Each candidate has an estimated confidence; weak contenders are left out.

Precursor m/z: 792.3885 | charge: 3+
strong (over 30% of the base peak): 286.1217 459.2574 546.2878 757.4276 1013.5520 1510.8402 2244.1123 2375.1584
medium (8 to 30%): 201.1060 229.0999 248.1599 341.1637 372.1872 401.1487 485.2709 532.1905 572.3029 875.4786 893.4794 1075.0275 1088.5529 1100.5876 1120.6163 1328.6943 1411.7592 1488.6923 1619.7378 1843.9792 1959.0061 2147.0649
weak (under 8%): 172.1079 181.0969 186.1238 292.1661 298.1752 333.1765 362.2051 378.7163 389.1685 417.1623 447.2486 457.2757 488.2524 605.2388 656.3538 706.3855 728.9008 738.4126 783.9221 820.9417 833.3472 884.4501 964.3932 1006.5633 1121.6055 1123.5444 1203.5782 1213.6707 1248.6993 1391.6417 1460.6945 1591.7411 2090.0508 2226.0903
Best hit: MPGMDGFEVYKNIHPISPNTK, probability 0.99
Chemical formula: C106H163N27O31S2
Calculated mass: 2374.1450 Da
Bond coverage: 16 of 20
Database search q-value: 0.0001
Protein: Putative signal transduction response regulator, receiver domain (NVIE_0132, A0A060HFD6)
Position in protein: 198-218
Order not fixed by the main ion series: G6-E8, P15-I16, T20-K21
Identified fragments: 248.1599 [y2 +TK] | 362.2051 [y3 +N] | 459.2574 [y4 +P] | 546.2878 [y5 +S] | 378.7163 [y7++ +PI] | 893.4794 [y8 +H] | 447.2486 [y8++] | 1006.5633 [y9 +I] | 1120.6163 [y10 +N] | 1248.6993 [y11 +K] | 1411.7592 [y12 +Y] | 706.3855 [y12++] | 1510.8402 [y13 +V] | 1843.9792 [y16 +GFE] | 1959.0061 [y17 +D] | 2090.0508 [y18 +M] | 2147.0649 [y19 +G] | 2244.1123 [y20 +P] | 229.0999 [b2 +MP] | 286.1217 [b3 +G] | 417.1623 [b4 +M] | 532.1905 [b5 +D] | 964.3932 [b9] | 1619.7378 [b14] | 738.4126 [y7-H2O] | 875.4786 [y8-H2O] | 2226.0903 [y20-H2O] | 201.1060 [a2] | 389.1685 [a4] | 1591.7411 [a14] | 2375.1584 [parent] | 292.1661 [internal YK] | 298.1752 [internal PIS] | 401.1487 [internal PGMD] | 605.2388 [internal PGMDGF]

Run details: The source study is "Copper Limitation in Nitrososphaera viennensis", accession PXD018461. Sample source (organism): Nitrososphaera viennensis EN76. Biomass filtered, bead-beating lysis, TRIzol protein extraction, methanol/acetone wash, in-solution Lys-C/trypsin digestion, desalting; 0.5 µg peptides on EASY-Spray C18, label-free DDA HCD on Q Exactive Plus. Conditions of this sample: strain: EN76; material: cells; treatment: copper limitation (TETA chelator); time: 13 days; extract: TRIzol protein extract. Proteins were proteolysed with trypsin. What were the spectra measured on? Q Exactive Plus. These are deconvoluted peaks, so an ion of higher charge, the precursor included, can appear at its 1+ m/z.